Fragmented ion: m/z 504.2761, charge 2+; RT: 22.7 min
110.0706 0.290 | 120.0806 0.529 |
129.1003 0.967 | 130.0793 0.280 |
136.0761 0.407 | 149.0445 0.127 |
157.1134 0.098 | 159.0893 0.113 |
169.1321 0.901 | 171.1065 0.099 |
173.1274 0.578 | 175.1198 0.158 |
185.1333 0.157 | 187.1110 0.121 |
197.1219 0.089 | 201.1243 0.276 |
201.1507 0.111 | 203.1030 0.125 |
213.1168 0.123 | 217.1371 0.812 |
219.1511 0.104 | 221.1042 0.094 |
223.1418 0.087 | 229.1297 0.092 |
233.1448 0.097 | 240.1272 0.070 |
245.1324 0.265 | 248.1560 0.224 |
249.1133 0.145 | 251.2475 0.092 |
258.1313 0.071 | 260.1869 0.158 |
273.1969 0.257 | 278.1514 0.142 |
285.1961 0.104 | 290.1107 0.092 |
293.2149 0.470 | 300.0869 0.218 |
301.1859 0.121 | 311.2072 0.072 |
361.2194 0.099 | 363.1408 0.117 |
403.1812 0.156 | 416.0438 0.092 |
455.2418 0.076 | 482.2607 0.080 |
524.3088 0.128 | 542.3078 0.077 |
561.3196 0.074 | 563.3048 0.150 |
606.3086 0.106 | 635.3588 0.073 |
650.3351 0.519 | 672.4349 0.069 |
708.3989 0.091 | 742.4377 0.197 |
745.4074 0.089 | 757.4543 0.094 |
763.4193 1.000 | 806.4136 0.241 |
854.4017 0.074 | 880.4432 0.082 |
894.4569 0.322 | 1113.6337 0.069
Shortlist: {"LMLSSDITK": "99%"}
Monoisotopic mass: 1006.5369 Da
Backbone bonds with an ion: 5 of 8
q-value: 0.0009
Observed mass: 1006.538 Da
Order not shown by the fragments: S5-I7, T8-K9
Annotated peaks: y7 763.4193, a2 217.1371, y6 650.3351, y8 894.4569, b2 245.1324, y2 248.1560, LSSD internal 403.1812, y5 563.3048, y7-H2O 745.4074

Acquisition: Proteolysis: trypsin.